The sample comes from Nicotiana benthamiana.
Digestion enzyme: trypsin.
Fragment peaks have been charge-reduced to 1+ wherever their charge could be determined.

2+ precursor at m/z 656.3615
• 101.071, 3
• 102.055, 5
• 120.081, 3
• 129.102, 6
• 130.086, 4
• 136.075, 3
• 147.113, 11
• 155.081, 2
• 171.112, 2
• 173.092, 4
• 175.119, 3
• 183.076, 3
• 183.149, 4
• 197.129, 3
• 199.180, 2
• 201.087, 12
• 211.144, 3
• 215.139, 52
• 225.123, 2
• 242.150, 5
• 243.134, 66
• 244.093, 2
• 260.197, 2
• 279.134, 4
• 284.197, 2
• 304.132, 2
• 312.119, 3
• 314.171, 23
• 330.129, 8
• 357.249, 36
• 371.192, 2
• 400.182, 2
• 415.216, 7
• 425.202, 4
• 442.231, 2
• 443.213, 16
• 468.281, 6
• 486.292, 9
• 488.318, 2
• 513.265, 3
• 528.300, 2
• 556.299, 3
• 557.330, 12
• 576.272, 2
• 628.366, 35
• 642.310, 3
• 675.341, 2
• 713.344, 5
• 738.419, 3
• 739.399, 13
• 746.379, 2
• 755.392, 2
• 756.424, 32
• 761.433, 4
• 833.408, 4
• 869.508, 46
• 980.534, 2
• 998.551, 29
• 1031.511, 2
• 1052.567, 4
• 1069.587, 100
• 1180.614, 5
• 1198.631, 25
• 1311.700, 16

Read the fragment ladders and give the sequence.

From precursor m/z 656.3615 and charge 2+, the neutral mass comes to 1310.708 Da.

We read the y series from the C-terminus, starting from water plus a proton (19.018):
y1 147.113: +128.095 = K
y2 260.197: +113.084 = L/I
y3 357.249: +97.052 = P
y4 486.292: +129.043 = E
y5 557.330: +71.038 = A
y6 628.366: +71.036 = A
y7 756.424: +128.058 = Q
y8 869.508: +113.084 = L/I
y9 998.551: +129.043 = E
y10 1069.587: +71.036 = A
y11 1198.631: +129.044 = E
From the final y ion to the whole peptide (MH+): 113.08 = L/I

From a start of one proton (1.007), the b ions read from the N-terminal end:
b2 243.134: +242.127 = a mass that would fit E + L/I, or K + N
b3 314.171: +71.037 = A
b4 443.213: +129.042 = E
b5 556.299: +113.086 = L/I
b7 755.392: +199.093 = a mass that would fit A + Q

The spectrum matches IEAELQAAEPIK, whose calculated mass is 1310.708 Da. The steps do not tell L from I, so the letters chosen there are not shown by the ladders.

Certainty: 0.99
What each peak is:
147.113 y1+
260.197 y2+
357.249 y3+
486.292 y4+
557.330 y5+
628.366 y6+
756.424 y7+
869.508 y8+
998.551 y9+
1069.587 y10+
1198.631 y11+
243.134 b2+
314.171 b3+
443.213 b4+
556.299 b5+
755.392 b7+
129.102 y1-H2O+
130.086 y1-NH3+
468.281 y4-H2O+
738.419 y7-H2O+
739.399 y7-NH3+
980.534 y9-H2O+
1052.567 y10-NH3+
1180.614 y11-H2O+
225.123 b2-H2O+
425.202 b4-H2O+
215.139 a2+
415.216 a4+
528.300 a5+
173.092 int. EA-CO
183.076 int. EA-H2O
183.149 int. PI-CO
201.087 int. EA
211.144 int. PI
242.150 int. LQ
312.119 int. EAE-H2O
330.129 int. EAE
371.192 int. ELQ
400.182 int. QAAE
442.231 int. AELQ
101.071 immonium Q
102.055 immonium E